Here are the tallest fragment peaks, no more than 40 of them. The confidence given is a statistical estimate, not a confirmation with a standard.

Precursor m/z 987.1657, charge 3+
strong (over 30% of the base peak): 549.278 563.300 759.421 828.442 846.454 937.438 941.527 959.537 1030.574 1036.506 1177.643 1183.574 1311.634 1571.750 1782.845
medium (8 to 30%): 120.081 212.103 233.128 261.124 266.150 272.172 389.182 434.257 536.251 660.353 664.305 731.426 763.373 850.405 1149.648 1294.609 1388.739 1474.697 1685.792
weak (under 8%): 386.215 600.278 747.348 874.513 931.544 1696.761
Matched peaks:
imm(F)	120.081
internal PN	212.103
internal PY-CO	233.128
internal PY	261.124
y2	272.172
y3	386.215
internal PYQ	389.182
b1	434.257
internal PYQF	536.251
y4	549.278
b2	563.300
internal PNPYQ	600.278
b3	660.353
y5	664.305
a4	731.426
internal PNPYQF	747.348
b4	759.421
y6	763.373
b5-H2O	828.442
b5	846.454
y7	850.405
a6	931.544
y8	937.438
b6-H2O	941.527
b6	959.537
b7	1030.574
y9	1036.506
a8	1149.648
b8	1177.643
y10	1183.574
y11-NH3	1294.609
y11	1311.634
b10	1388.739
y12	1474.697
y13	1571.750
y14	1685.792
y15	1782.845
Assignment: (+304.21)-EEPVSLAFPNPYQFVSSVDYNPR (99%)
Molecular formula: C130[13C]7H200N30[15N]2O41; Theoretical neutral mass: 2958.4724 Da; Precursor error: +1.0 ppm; Backbone bonds with an ion: 21 of 22

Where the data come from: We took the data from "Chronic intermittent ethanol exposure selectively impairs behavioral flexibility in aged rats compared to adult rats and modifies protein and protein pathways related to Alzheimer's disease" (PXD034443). Source species: Rattus norvegicus. Cleavage enzyme: trypsin. Instrument | Q Exactive HF.